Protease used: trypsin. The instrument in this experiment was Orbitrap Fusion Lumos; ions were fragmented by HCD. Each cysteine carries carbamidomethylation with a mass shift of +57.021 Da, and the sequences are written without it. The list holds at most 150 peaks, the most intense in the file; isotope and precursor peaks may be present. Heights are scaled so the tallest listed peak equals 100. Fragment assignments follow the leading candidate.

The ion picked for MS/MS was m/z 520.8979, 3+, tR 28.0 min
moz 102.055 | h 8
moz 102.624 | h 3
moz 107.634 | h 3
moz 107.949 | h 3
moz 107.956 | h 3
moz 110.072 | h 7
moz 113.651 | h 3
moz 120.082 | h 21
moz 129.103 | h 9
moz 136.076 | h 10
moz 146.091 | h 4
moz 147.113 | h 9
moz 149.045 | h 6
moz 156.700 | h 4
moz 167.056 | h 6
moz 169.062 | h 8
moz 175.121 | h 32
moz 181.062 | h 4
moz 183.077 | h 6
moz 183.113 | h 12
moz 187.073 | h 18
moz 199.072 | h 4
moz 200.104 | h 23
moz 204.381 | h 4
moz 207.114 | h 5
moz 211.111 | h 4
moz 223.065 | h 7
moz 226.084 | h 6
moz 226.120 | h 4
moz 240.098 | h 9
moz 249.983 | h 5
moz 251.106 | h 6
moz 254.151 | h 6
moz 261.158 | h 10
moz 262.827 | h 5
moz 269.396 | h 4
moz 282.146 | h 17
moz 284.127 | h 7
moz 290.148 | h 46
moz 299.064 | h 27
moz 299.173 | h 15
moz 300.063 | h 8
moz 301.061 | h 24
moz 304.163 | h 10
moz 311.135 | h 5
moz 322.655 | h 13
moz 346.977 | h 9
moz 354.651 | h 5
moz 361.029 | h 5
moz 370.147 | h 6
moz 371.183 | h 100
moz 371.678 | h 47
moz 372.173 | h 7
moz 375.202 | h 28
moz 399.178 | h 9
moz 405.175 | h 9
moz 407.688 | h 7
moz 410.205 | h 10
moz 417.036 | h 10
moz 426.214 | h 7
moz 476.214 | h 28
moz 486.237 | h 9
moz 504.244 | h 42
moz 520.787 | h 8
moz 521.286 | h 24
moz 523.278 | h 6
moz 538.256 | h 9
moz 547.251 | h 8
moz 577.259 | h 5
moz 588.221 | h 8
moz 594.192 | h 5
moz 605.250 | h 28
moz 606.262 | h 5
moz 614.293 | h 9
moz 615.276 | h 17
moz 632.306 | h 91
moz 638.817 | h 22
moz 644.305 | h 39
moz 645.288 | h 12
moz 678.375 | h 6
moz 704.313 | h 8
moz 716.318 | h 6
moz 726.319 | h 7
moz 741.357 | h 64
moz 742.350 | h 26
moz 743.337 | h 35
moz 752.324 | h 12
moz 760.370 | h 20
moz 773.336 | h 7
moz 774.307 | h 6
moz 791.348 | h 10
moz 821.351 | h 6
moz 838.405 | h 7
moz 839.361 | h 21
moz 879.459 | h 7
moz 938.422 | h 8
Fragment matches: y1 +R 175.121, y2 +D 290.148, y3 +D 405.175, y4 +A 476.214, y5 +E 605.250, y6 +F 752.324, y7 +S 839.361, y8 +V 938.422, y9 2+ +H 538.256, y12 2+ +NNQ 716.318, y5-NH3 588.221, y7-H2O 821.351, b2-H2O 226.084, b6-H2O 704.313, b7-H2O 791.348, a1 102.055, imm H 110.072, imm F 120.082
Putative peptide: ENNQHVSFEADDR
Assignment confidence: firm
Not ruled out: nothing close
Modifications: none | Intensity explained: 20% | Cleavages seen: 10 of 12 | Observed mass: 1559.672 Da